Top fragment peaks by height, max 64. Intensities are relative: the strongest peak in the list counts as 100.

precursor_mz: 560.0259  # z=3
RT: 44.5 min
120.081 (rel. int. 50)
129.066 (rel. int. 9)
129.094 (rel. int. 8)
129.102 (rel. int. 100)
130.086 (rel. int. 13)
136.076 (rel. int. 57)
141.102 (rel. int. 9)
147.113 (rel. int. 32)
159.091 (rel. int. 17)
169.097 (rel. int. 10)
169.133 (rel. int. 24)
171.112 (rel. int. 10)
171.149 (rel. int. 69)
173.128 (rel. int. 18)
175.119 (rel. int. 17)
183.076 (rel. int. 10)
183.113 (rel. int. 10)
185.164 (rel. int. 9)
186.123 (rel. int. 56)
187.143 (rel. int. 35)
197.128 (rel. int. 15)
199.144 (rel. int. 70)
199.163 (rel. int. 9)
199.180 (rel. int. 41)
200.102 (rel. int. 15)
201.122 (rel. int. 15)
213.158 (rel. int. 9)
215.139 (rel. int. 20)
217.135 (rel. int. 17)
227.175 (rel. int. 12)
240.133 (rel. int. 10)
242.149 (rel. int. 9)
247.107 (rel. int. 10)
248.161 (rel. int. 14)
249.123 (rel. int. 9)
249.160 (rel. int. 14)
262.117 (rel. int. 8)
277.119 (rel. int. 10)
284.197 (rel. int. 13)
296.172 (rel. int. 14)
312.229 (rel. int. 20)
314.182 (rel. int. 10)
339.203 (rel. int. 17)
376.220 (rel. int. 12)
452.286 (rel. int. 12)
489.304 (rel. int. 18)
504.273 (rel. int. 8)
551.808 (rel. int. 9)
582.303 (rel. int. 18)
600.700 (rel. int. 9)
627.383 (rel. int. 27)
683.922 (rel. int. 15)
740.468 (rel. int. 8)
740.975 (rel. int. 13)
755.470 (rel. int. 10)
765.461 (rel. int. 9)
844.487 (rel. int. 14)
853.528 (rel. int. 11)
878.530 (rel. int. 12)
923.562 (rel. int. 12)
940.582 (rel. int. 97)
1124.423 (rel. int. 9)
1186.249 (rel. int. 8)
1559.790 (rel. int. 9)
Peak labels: y1 147.113 | y2 248.161 | y3 376.220 | y4 489.304 | y9 940.582 | y13^2 627.383 | y14^2 683.922 | y15^2 740.468 | b2 199.144 | b3 312.229 | y1-H2O 129.102 | y1-NH3 130.086 | y7-NH3 755.470 | y9-NH3 923.562 | a2 171.149 | internal PAA 240.133 | internal IGA 242.149 | internal IIG 284.197 | internal GAGK 314.182 | internal PAAV 339.203 | internal PAAVI 452.286 | y15^2 iso1 740.975
Putative IDs:
* VVIIGAGKPAAVILQTK (0.99)
Molecular formula: C78H140N20O20; Theoretical neutral mass: 1677.0553 Da; Share of listed intensity explained: 47%; Cleavages seen: 8 of 16; Species: Canis lupus; Measured neutral mass: 1677.056 Da; Order not fixed by the main ion series: G5-K8, P9-I13

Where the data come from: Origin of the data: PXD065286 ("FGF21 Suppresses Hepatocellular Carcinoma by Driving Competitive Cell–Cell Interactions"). This one is from Canis lupus familiaris. MDCK cells with Tet-induced Scrib shRNA, biotin-switch assay, S-nitrosylated cysteines labelled with iodoTMT, anti-FLAG immunoprecipitation of ASK1, tryptic digestion, LC-MS/MS on Q Exactive. Experimental condition: strain: MDCK; material: cells; genotype: FLAG-tagged ASK1 stable expression with tetracycline-inducible Scrib shRNA; extract: biotin switch, anti-FLAG immunoprecipitation of ASK1, trypsin digest. Digestion protease: trypsin. The experiment used Q Exactive as its mass spectrometer.